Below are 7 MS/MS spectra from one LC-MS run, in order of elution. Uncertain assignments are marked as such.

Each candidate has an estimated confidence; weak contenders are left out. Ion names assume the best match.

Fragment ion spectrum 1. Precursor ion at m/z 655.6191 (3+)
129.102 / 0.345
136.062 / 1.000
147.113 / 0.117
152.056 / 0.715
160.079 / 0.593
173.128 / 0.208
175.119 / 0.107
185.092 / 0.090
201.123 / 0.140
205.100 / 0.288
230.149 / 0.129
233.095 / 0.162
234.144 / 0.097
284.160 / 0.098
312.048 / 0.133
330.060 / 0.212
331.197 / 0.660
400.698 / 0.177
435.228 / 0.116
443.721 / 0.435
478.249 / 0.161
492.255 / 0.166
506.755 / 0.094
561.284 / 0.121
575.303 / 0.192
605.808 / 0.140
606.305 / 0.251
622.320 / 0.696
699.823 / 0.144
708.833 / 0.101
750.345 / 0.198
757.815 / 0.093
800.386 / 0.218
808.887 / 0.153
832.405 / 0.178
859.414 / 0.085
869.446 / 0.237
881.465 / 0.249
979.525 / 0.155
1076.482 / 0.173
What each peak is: y1-H2O 129.102 | y1 147.113 | a2 205.100 | b2 233.095 | y2 234.144 | y3 331.197 | y5 561.284 | y13-H2O^2 757.815 | b10-H3PO4 1076.482
Hits:
* MTSLETKTS[Phospho]DTETEPSK | outside chance
* MTSLETKTSDT[Phospho]ETEPSK | outside chance
* MTSLETKT[Phospho]SDTETEPSK | outside chance
* MTS[Phospho]LETKTSDTETEPSK | outside chance

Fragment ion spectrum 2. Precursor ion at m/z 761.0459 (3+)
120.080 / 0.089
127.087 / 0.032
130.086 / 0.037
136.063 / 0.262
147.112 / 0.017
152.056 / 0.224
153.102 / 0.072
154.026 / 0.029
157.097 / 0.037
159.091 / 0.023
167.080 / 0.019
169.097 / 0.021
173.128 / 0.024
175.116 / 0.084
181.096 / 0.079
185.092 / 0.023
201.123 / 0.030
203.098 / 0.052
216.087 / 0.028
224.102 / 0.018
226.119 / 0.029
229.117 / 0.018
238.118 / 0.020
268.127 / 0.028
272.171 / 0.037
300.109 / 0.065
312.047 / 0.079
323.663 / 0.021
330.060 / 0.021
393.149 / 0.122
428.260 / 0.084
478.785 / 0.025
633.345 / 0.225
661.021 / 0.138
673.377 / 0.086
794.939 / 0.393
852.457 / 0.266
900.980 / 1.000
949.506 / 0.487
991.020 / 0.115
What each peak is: imm(F) 120.080 | internal GV 157.097 | internal IS-CO 173.128 | y1 175.116 | b2-H2O 185.092 | internal IS 201.123 | y2 272.171 | y9^2 478.785 | y12^2 673.377 | y15^2 794.939 | y16^2 852.457 | y17^2 900.980 | y18^2 949.506 | y19-H3PO4^2 991.020
Hits:
* TTT[Phospho]PPDSGVLFEGLGISTRPR | probable
Share of listed intensity explained: 60%
Order taken from the database: T1-T3, S7-V9, L10-E12, G13-R19

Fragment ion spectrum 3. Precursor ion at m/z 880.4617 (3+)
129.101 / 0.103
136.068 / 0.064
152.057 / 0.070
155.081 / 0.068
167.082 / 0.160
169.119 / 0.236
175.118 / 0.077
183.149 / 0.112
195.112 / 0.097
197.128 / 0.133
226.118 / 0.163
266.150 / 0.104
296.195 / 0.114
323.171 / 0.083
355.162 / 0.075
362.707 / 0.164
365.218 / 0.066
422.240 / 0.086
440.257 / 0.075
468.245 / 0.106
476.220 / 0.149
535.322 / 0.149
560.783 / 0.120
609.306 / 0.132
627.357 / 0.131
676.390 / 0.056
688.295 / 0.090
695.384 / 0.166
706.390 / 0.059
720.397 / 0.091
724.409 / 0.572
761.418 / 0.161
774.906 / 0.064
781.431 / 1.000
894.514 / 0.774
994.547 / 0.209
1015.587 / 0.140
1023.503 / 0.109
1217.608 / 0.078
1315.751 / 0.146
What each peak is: b2-H3PO4 155.081 | y1 175.118 | internal PP 195.112 | internal PV 197.128 | internal PAP 266.150 | internal PVV 296.195 | y7^2 362.707 | internal PAPV 365.218 | y6 627.357 | b8-H3PO4 720.397 | y7 724.409 | b16-H3PO4^2 774.906 | y8 781.431 | y9 894.514 | b11-H3PO4 1015.587 | y14-H3PO4 1315.751
Hits:
* AT[Phospho]PTKAPAPVVLGS[Phospho]PVVLGPPVGQAR | favoured
* ATPT[Phospho]KAPAPVVLGS[Phospho]PVVLGPPVGQAR | outside chance

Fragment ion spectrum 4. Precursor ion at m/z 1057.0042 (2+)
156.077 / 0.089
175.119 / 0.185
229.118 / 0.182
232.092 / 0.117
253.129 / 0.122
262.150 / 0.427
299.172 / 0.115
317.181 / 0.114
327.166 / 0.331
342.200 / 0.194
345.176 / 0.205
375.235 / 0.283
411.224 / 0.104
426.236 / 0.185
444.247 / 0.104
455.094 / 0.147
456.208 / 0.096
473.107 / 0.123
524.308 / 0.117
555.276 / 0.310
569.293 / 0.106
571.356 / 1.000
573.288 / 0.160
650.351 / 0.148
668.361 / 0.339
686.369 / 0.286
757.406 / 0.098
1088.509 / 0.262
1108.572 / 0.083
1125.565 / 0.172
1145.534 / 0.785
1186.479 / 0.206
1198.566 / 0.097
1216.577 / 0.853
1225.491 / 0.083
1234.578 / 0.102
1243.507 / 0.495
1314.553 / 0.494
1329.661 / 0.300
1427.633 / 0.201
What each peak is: y1 175.119 | internal VE 229.118 | b3 232.092 | y2 262.150 | internal IAGG 299.172 | a4 317.181 | b4-H2O 327.166 | internal IVE 342.200 | b4 345.176 | y3 375.235 | b5-H2O 426.236 | b5 444.247 | b6-H2O 555.276 | y5 571.356 | b6 573.288 | b7-H2O 668.361 | b7 686.369 | y11-H3PO4 1088.509 | y12-H3PO4 1145.534 | y11 1186.479 | y13-H3PO4 1216.577 | y12-H2O 1225.491 | y12 1243.507 | y13 1314.553 | y14-H3PO4 1329.661 | y14 1427.633
Hits:
* SGSIVELIAGGGSSC[Carbamidomethyl]S[Phospho]PVLSR | favoured
* SGSIVELIAGGGSS[Phospho]C[Carbamidomethyl]SPVLSR | outside chance
* SGSIVELIAGGGS[Phospho]SC[Carbamidomethyl]SPVLSR | outside chance

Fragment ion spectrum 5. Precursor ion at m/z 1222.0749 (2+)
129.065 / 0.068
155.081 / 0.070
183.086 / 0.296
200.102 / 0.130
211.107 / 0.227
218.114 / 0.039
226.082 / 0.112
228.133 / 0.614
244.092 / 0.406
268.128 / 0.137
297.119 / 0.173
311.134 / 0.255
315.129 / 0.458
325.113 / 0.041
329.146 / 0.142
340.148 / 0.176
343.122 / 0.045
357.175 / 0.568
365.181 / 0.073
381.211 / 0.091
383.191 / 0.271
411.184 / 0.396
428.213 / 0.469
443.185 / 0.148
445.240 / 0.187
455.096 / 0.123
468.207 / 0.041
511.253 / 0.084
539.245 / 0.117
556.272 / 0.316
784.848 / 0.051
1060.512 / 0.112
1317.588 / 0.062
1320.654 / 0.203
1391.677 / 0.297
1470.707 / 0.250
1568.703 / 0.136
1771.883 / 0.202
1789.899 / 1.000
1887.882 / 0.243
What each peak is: internal AQ 200.102 | b2-NH3 211.107 | internal NE-H2O 226.082 | b2 228.133 | internal NE 244.092 | internal NEA-H2O 297.119 | internal EAQ-H2O 311.134 | internal NEA 315.129 | internal EAQ 329.146 | b3-NH3 340.148 | b3 357.175 | b4-NH3 411.184 | b4 428.213 | internal NEAQ 443.185 | b5-NH3 539.245 | b5 556.272 | y11 1317.588 | y12-H3PO4 1320.654 | y13-H3PO4 1391.677 | y17-H3PO4 1789.899 | y17 1887.882
Hits:
* LNEAQPSTIATSMRDS[Phospho]LIDSLT | outside chance
* LNEAQPSTIATSMRDSLIDS[Phospho]LT | outside chance
* LNEAQPSTIATS[Phospho]MRDSLIDSLT | outside chance

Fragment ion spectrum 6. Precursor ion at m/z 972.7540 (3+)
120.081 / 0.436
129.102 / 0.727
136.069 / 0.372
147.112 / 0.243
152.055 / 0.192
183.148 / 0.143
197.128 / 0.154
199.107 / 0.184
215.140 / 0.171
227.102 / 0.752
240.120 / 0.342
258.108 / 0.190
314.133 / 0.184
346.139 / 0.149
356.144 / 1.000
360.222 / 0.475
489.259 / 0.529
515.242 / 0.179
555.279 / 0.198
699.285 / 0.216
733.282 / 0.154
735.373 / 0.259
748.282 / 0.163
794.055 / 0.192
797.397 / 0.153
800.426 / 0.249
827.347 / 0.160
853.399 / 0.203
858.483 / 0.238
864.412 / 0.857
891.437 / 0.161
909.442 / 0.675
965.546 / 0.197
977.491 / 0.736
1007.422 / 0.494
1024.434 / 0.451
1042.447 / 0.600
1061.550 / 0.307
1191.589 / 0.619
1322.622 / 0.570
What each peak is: y1-H2O 129.102 | y1 147.112 | internal VMD 346.139 | internal PEE 356.144 | y3 360.222 | y4 489.259 | b12-H3PO4^2 699.285 | y6 735.373 | b12^2 748.282 | b7-H3PO4 827.347 | y7 864.412 | y8 977.491 | b9-H3PO4 1042.447 | y10 1191.589 | y11 1322.622
Hits:
* ES[Phospho]EKQQDSQPEEVMDVLEM[Oxidation]VENVK | uncertain
* ESEKQQDS[Phospho]QPEEVMDVLEM[Oxidation]VENVK | uncertain

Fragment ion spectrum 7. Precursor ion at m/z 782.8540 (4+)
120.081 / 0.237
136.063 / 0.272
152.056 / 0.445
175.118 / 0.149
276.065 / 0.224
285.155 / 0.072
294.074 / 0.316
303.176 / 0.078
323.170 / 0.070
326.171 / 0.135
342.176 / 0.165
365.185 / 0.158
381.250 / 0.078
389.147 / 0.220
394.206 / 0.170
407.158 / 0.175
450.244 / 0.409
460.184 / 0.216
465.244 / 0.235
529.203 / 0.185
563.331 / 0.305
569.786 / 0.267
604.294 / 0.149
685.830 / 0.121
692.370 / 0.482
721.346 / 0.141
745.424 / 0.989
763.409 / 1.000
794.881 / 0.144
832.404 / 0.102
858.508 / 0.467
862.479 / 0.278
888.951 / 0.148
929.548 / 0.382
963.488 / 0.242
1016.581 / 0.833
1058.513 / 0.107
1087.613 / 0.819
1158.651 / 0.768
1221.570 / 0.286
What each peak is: imm(F) 120.081 | y1 175.118 | y2 303.176 | internal QPP 323.170 | internal AQPP 394.206 | y3 450.244 | y4 563.331 | y5 692.370 | y6 763.409 | y7 862.479
Hits:
* S[Phospho]LSSS[Phospho]PQAQPPRPAELSDEEVAELFQR | outside chance
* SLSSS[Phospho]PQAQPPRPAELS[Phospho]DEEVAELFQR | outside chance
* SLSS[Phospho]S[Phospho]PQAQPPRPAELSDEEVAELFQR | outside chance
* SLS[Phospho]SS[Phospho]PQAQPPRPAELSDEEVAELFQR | outside chance

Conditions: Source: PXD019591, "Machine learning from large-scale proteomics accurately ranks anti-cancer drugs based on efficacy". Organism: Homo sapiens. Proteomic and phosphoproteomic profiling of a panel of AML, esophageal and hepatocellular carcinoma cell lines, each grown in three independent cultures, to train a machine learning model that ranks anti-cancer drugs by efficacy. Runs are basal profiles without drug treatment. The sample: material: cancer cell line. Protein cleavage by trypsin. Acquisition instrument: Q Exactive Plus.